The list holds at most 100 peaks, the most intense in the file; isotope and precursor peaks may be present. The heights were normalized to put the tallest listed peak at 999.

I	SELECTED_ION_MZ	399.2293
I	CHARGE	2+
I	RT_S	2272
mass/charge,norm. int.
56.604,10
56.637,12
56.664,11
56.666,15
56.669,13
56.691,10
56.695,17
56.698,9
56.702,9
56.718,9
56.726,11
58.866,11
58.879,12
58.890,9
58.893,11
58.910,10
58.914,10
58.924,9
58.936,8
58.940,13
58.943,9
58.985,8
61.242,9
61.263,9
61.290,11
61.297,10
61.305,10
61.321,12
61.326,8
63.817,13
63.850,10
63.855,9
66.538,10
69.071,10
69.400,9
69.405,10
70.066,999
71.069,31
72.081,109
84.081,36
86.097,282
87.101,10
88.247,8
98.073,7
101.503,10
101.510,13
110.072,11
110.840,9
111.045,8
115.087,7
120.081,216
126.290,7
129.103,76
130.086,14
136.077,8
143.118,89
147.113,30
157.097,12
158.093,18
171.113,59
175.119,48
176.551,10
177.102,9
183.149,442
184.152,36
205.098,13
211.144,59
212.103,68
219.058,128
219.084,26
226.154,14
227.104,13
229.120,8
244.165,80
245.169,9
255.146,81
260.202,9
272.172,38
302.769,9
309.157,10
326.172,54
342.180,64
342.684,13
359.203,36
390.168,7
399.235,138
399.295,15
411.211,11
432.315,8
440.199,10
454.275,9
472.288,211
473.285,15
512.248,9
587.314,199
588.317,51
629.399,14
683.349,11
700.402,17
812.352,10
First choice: PIDLSPR - 0.99
Mods: none
Molecular formula: C35H60N10O11
Monoisotopic mass: 796.4443 Da
Precursor error: -0.3 ppm
Backbone bonds with an ion: 6 of 6
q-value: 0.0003
Protein: Distal membrane arm assembly component 2 (Dmac2, Q9VPC1)
Species: Drosophila melanogaster
Neutral mass: 796.444 Da
Residues the ladder does not order: none
Peak annotations: 70.066 -> Imm-P, 71.069 -> Imm-P isotope, 86.097 -> Imm-L/I, 87.101 -> Imm-L/I isotope, 158.093 -> y1-NH3+, 175.119 -> y1+, 183.149 -> a2+, 184.152 -> a2+ isotope, 211.144 -> b2+, 229.120 -> int(ID), 255.146 -> y2-NH3+, 272.172 -> y2+, 326.172 -> b3+, 342.180 -> y3-NH3+, 359.203 -> y3+, 454.275 -> y4-H2O+, 472.288 -> y4+, 587.314 -> y5+, 588.317 -> y5+ isotope, 700.402 -> y6+

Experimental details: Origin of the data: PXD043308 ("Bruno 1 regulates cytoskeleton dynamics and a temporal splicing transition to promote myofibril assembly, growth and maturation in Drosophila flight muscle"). The analysed material came from Drosophila melanogaster. Conditions of this sample: material: flight muscle. Proteins were digested with trypsin. These are HCD spectra acquired on Q Exactive HF.